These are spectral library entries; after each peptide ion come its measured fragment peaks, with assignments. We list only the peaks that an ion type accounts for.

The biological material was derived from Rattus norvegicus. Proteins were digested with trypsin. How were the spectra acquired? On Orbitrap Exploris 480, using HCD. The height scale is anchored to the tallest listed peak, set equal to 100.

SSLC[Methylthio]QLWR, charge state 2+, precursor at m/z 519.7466
147.076,25 [a2]  157.061,5 [b2-H2O]  159.092,3 [imm W]  173.128,11 [internal-SL-CO]  175.071,21 [b2]
175.119,18 [y1]  183.113,2 [internal-SL-H2O]  201.123,7 [internal-SL]  242.150,4 [internal-QL]  270.145,21 [b3-H2O]
278.064,4 [internal-C[Methylthio]Q]  288.155,6 [b3]  344.172,4 [y2-NH3]  361.198,19 [y2]  391.148,5 [internal-LC[Methylthio]Q]
432.717,3 [y6^2+]  474.282,19 [y3]  584.331,3 [y4-H2O]  585.320,4 [y4-NH3]  602.341,36 [y4]
734.310,4 [y5-NH3]  751.336,100 [y5]  864.422,39 [y6]  951.452,5 [y7]
Match confidence: 99%